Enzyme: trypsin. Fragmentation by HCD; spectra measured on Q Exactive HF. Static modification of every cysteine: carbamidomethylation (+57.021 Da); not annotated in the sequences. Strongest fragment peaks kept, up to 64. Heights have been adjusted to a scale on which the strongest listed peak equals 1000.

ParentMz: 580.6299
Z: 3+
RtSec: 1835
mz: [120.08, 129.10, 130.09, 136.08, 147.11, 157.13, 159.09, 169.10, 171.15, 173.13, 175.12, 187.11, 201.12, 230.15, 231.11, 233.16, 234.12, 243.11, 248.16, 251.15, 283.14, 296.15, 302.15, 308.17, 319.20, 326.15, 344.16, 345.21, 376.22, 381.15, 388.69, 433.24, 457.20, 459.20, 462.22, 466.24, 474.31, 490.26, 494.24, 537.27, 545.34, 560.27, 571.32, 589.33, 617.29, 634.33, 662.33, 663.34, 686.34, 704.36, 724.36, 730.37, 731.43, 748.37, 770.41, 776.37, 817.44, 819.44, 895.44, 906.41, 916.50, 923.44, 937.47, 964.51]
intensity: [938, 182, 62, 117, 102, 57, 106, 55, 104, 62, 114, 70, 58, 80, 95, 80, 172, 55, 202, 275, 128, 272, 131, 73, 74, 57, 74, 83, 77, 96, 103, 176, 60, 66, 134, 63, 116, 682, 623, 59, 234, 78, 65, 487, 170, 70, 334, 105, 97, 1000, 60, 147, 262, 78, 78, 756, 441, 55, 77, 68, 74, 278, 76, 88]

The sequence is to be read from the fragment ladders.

The precursor, m/z 580.6299 with charge state 3+, has neutral mass 1738.868 Da.

y fragments, read from the C-terminus, starting with one water and one proton (19.018):
y1 147.11: +128.09 = K
y2 248.16: +101.05 = T
y3 319.20: +71.04 = A
y4 376.22: +57.02 = G
y5 433.24: +57.02 = G
y6 490.26: +57.02 = G
y7 589.33: +99.07 = V
y8 704.36: +115.03 = D
y9 817.44: +113.08 = L/I
y10 964.51: +147.07 = F
Last y -> MH+ (whole peptide): 775.37 = a gap (residues unknown)

b series, N-terminal residue first, counted from a proton (1.007):
b2 251.15: +250.14 = maybe H + L/I; order not shown
b3 308.17: +57.02 = G
b ion 494.24: +186.07 = maybe W, or A + D, or E + G; order not shown
b ion 662.33: +168.09 = maybe A + P; order not shown
b ion 776.37: +114.04 = N
b ion 923.44: +147.07 = F

Partial sequence: [250.14 Da]G[186.07 Da][168.09 Da]NFLDVGGGATK. I and L are not distinguished.

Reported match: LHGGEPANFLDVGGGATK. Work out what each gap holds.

250.14 Da is LH, whose residues add up to 250.143.
186.07 Da is GE, whose residues add up to 186.064.
168.09 Da is PA, whose residues add up to 168.090.
Its calculated mass is 1738.864 Da, and the precursor gives 1738.868.

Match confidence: near certain
Matched peaks:
120.08  F immonium
129.10  y1-H2O
130.09  y1-NH3
147.11  y1
169.10  internal PA
230.15  y2-H2O
243.11  internal GGGA
248.16  y2
251.15  b2
283.14  internal PAN
296.15  b6^2
308.17  b3
319.20  y3
376.22  y4
381.15  internal HGGE
388.69  b8^2
433.24  y5
462.22  b9^2
466.24  a5
490.26  y6
494.24  b5
571.32  y7-H2O
589.33  y7
634.33  a7
662.33  b7
686.34  y8-H2O
704.36  y8
748.37  a8
776.37  b8
817.44  y9
895.44  a9
906.41  b9-NH3
923.44  b9
964.51  y10